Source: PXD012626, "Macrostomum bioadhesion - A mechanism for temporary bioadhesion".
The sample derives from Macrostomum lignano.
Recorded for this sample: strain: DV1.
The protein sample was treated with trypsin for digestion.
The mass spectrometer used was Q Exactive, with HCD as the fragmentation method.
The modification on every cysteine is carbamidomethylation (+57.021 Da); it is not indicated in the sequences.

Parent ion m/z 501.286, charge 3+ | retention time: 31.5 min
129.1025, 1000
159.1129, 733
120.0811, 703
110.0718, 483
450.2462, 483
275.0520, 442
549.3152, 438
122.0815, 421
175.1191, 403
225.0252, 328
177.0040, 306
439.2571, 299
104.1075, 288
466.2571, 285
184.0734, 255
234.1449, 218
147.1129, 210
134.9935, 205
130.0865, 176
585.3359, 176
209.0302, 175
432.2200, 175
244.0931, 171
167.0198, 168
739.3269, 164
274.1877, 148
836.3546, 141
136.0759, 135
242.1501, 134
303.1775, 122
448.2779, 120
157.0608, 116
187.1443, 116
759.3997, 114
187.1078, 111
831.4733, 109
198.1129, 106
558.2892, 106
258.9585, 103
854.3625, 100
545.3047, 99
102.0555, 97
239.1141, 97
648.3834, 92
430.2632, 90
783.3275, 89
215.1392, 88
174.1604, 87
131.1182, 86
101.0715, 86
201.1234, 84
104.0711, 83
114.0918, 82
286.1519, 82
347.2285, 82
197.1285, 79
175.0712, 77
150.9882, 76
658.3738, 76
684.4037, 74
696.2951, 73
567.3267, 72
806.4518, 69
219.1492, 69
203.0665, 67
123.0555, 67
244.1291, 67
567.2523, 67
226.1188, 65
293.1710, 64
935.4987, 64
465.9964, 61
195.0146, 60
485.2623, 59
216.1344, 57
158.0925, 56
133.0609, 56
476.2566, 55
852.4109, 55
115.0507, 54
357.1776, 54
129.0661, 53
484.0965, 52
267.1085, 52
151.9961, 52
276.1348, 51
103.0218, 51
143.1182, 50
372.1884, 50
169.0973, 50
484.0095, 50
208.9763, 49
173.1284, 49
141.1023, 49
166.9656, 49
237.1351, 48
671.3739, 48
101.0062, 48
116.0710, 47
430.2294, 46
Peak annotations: [(147.1129, "y1"), (234.1449, "y2"), (347.2285, "y3"), (448.2779, "y4"), (585.3359, "y5"), (293.1710, "y5²⁺"), (684.4037, "y6"), (831.4733, "y7"), (658.3738, "y11²⁺"), (187.1078, "b2"), (430.2294, "b4"), (558.2892, "b5"), (671.3739, "b6"), (129.1025, "y1-H2O"), (130.0865, "y1-NH3"), (216.1344, "y2-H2O"), (430.2632, "y4-H2O"), (567.3267, "y5-H2O"), (169.0973, "b2-H2O"), (159.1129, "a2"), (357.1776, "internal DQI"), (372.1884, "internal KDQ"), (101.0715, "Imm-Q"), (110.0718, "Imm-H"), (120.0811, "Imm-F")]
Assignment: SVKDQIFVHTISK
Reliability: almost certain
PTMs: none | Elemental formula: C68H112N18O20 | Calculated mass: 1500.8300 Da | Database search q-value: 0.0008 | Neutral mass: 1500.836 Da | Stretches of unproven order: S1-V2, K3-D4